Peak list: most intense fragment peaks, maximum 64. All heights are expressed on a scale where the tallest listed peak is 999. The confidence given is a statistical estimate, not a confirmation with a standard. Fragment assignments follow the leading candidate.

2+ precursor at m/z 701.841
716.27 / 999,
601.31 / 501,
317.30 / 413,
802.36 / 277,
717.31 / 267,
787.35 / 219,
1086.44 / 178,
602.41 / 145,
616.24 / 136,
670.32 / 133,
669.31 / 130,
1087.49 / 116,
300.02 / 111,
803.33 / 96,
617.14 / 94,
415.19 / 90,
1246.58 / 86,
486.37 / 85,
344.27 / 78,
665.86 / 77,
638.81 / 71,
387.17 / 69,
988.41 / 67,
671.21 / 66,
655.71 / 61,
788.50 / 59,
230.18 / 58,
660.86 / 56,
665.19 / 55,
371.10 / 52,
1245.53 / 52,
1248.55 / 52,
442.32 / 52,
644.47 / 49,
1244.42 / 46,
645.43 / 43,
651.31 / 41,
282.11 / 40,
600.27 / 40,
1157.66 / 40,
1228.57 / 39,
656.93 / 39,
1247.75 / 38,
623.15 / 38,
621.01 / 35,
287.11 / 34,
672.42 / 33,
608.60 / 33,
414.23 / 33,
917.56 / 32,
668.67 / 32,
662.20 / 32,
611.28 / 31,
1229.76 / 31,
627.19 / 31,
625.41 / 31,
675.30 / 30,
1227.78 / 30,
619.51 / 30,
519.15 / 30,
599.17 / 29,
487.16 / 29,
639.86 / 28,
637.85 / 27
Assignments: y3 at 317.30, y5 at 519.15, y6 at 616.24, y8 at 802.36, y10 at 988.41, b1 at 287.11, b3 at 415.19, b4 at 486.37, b5 at 601.31, b6 at 716.27, b7 at 787.35, b10 at 1086.44, b12 at 1228.57, y4-H2O at 414.23, y6-NH3 at 599.17, y7-H2O at 669.31, y7-NH3 at 670.32, a3 at 387.17, b5 M+1 at 602.41, y7-NH3 M+1 at 671.21, b6 M+1 at 717.31, b7 M+1 at 788.50, y8 M+1 at 803.33, b10 M+1 at 1087.49, b12 M+1 at 1229.76
Peptide candidates:
* [+229.1629]-GGAADDAPSDAAR (0.99)
Theoretical neutral mass: 1401.6687 Da | Share of listed intensity explained: 70% | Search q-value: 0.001 | Protein match: Aldehyde dehydrogenase (PECAL_5P26910, A0A8J2SVC8) | Location: 324-336 | Species: Pelagomonas calceolata

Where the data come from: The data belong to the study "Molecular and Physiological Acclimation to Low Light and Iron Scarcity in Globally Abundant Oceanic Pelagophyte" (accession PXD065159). The sample comes from Pelagomonas calceolata. The study examines how the marine pelagophyte Pelagomonas calceolata acclimates to combined iron and light limitation. Cultures grown at high or low light and iron replete, deplete, or iron-resupplied were sampled at day and night for TMT-labelled proteomics, pooled into five TMT 10-plex sets with internal reference channels and fractionated by high-pH chromatography. Recorded for this sample: strain: CCMP1756; material: cells; medium: Aquil synthetic seawater; mixed conditions: iron replete, deplete and resupply at high and low light, day and night, plus pooled reference; fraction: 10. Enzymatic digestion was performed using trypsin. How were the spectra acquired? On LTQ Orbitrap Velos, using CID. Expect fragment mass errors of up to 0.5 m/z.